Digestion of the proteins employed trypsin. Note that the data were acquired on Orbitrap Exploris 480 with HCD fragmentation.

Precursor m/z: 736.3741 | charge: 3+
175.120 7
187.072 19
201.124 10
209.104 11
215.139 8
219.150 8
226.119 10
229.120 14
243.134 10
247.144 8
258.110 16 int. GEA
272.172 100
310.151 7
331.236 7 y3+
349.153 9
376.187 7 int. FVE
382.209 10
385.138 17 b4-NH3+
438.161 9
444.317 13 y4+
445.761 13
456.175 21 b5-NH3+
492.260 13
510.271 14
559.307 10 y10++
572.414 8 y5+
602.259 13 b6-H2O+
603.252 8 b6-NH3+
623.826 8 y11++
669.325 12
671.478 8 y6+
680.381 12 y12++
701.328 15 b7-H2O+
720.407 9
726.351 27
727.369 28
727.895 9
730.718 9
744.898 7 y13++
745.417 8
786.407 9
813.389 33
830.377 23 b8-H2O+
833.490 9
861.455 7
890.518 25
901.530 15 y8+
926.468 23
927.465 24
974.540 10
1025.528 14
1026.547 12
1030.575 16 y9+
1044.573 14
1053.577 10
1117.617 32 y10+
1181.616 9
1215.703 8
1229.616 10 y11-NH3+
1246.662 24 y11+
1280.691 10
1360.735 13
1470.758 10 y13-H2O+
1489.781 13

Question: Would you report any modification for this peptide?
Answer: Nope.

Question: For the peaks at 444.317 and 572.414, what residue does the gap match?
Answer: The spacing of 128.097 matches lysine (K), whose residue mass is 128.095.

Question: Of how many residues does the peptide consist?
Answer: 20 residues.

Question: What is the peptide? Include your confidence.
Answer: QSGEAFVELESEDDVKLALK
Conf.: 99%
Looks chimeric with: AHTSIPLLGYQVISGPQGDPR (3+), giving y1+ 175.120, b2+ 209.104, y2+ 272.172, b3+ 310.151, b7+ 720.407, y7+ 726.351, y8+ 813.389, b8+ 833.490, y9+ 926.468, b10+ 1053.577